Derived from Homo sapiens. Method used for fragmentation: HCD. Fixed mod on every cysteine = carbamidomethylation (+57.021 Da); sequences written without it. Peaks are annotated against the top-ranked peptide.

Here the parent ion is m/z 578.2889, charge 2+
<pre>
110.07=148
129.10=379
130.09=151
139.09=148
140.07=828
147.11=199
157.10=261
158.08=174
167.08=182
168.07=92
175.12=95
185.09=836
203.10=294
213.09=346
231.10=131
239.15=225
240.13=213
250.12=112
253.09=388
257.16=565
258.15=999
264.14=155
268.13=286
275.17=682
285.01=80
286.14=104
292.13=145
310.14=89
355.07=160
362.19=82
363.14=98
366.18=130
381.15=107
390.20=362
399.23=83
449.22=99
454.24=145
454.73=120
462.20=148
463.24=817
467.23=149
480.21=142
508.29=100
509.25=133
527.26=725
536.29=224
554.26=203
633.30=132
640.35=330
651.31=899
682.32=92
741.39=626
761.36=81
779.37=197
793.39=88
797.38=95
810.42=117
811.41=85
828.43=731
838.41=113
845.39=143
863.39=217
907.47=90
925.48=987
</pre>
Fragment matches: {"y1 +K": 147.11, "y2 +Q": 275.17, "y3 +D": 390.20, "y4 +H": 527.26, "y5 +L": 640.35, "y6 +T": 741.39, "y7 +S": 828.43, "y8 +P": 925.48, "y8(2+)": 463.24, "b2 +ET": 231.10, "y1-H2O": 129.10, "y1-NH3": 130.09, "y2-H2O": 257.16, "y2-NH3": 258.15, "y4-H2O": 509.25, "y6-H2O(2+)": 362.19, "y7-H2O": 810.42, "y7-NH3": 811.41, "y8-H2O": 907.47, "y8-H2O(2+)": 454.24, "y8-NH3(2+)": 454.73, "b2-H2O": 213.09, "b3-H2O": 310.14, "b8-H2O": 863.39, "a2": 203.10, "PS-CO internal": 157.10, "PS-H2O internal": 167.08, "PS internal": 185.09, "HD internal": 253.09, "TPS-H2O internal": 268.13, "TPS internal": 286.14, "LHD internal": 366.18, "HDQ internal": 381.15, "PSTL internal": 399.23, "TLHD internal": 467.23, "PSTLH internal": 536.29, "PSTLHD internal": 651.31, "immonium H": 110.07}
Top candidate: ETPSTLHDQK, almost certain
Intensity explained: 76%
Source protein: Exocyst complex component 2 (EXOC2, Q96KP1)
Taxon: Homo sapiens
Order not shown by the fragments: E1-T2